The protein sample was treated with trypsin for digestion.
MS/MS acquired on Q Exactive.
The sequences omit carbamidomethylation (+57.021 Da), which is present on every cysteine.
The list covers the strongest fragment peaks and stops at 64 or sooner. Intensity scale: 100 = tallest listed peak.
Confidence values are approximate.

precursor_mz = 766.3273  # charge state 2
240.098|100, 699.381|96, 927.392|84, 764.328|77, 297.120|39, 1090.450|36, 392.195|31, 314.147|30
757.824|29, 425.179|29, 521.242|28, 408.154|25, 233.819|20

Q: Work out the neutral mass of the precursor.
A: With 1.00728 as the proton mass, (m/z − 1.00728) × 2 = 1530.640 Da.

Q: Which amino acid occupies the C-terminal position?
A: Lysine, written K.

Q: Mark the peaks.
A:
392.195 → y3
521.242 → y4
764.328 → y6
927.392 → y7
1090.450 → y8
314.147 → b3
240.098 → b2-NH3
297.120 → b3-NH3
425.179 → b4-NH3
757.824 → p-NH3(2+)

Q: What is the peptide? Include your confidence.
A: QQGQYYNEENMK
P(correct): 99%

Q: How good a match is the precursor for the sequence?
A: With a calculated m/z of 766.3277, the error comes to -0.6 ppm.